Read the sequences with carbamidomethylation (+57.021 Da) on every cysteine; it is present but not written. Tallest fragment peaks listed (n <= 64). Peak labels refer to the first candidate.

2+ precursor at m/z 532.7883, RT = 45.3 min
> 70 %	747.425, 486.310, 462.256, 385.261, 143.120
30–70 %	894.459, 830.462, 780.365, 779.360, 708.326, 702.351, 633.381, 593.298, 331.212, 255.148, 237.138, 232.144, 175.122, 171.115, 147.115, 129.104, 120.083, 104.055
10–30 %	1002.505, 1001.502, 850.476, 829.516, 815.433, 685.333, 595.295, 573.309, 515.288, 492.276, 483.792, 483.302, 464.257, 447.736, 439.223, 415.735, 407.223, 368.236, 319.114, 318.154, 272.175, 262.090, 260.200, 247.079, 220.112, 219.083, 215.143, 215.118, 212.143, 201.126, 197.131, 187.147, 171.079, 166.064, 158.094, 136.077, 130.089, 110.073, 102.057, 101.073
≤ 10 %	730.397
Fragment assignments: y1 +R = 175.122, y3 +PL = 385.261, y4 +T = 486.310, y5 +F = 633.381, y6 +N = 747.425, y7 +M[Oxidation] = 894.459, y7++ = 447.736, b2 +GI = 171.115, b3 +M[Oxidation] = 318.154, y1-NH3 = 158.094, y3-NH3 = 368.236, y6-NH3 = 730.397, y7-CH4SO = 830.462, y7-CH4SO++ = 415.735, y7-NH3++ = 439.223, a2 = 143.120, int. M[Oxidation]N = 262.090, immonium M = 104.055, immonium F = 120.083
Ranked matches: {"GIM[Oxidation]NFTPLR": "firm, 99%"}
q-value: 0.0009 | Stretches of unproven order: G1-I2, P7-L8
Probably mixed in: KTSQQELADMMVGR (3+, m/z 531.94): y2 = 232.144, y3 = 331.212, y4 = 462.256, b5 = 573.309, y5 = 593.298, b6 = 702.351, y6 = 708.326, y7 = 779.360, b7 = 815.433, b9 = 1001.502

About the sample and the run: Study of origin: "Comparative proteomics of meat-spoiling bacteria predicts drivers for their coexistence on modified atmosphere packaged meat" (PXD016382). Sample details: material: bacterial cells; medium: meat simulation medium; time: exponential growth phase. The proteins had been digested by trypsin. The spectra come from Q Exactive HF-X, and fragmentation was by HCD.